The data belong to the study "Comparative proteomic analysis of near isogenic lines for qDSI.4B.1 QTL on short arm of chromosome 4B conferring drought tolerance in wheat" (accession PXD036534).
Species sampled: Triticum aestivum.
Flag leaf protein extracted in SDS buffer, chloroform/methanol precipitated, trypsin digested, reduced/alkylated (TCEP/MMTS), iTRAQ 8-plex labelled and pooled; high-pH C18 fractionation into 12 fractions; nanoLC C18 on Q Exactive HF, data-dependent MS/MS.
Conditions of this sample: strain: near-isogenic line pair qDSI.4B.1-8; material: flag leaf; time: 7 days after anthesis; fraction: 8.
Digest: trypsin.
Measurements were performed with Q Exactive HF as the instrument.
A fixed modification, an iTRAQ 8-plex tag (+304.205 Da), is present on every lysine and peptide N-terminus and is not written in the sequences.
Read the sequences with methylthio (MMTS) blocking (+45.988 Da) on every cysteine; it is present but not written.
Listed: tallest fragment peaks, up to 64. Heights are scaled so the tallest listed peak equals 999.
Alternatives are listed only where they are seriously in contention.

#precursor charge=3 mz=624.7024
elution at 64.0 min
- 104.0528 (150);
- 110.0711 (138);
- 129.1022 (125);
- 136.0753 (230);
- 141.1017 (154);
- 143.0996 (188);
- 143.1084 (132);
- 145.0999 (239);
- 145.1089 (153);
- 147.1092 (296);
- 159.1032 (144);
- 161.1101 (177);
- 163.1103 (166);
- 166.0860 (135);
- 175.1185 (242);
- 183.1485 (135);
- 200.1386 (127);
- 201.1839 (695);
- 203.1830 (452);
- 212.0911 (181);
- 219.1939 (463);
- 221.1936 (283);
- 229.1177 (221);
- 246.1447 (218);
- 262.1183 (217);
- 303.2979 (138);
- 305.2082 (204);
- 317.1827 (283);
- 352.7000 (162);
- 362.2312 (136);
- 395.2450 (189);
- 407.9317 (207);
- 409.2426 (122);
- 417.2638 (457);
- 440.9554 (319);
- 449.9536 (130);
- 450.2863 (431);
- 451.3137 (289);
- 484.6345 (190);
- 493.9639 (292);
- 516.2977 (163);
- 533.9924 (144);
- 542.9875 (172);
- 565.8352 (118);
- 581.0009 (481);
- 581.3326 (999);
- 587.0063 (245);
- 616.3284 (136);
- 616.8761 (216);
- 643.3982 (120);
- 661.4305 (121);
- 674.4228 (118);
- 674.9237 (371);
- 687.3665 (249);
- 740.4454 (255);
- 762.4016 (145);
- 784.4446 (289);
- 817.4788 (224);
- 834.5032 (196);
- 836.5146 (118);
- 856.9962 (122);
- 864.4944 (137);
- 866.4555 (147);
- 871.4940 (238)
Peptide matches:
- GRDAIKVMFNL: 0.99
Modified residues: only the fixed ones; Monoisotopic mass: 1871.0912 Da; Error: -3.1 ppm; Explained intensity: 20%; Bonds covered: 7 of 10; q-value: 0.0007; Measured neutral mass: 1871.085 Da
Marked peaks: [(246.14, "y2"), (362.23, "b1"), (317.18, "b3^2"), (352.70, "b4^2"), (817.48, "b5"), (409.24, "b5^2"), (674.92, "b7^2"), (740.45, "b8^2"), (229.12, "y2-NH3"), (616.33, "b3-NH3"), (687.37, "b4-NH3"), (616.88, "b6-NH3^2"), (104.05, "imm M"), (305.21, "whole tag")]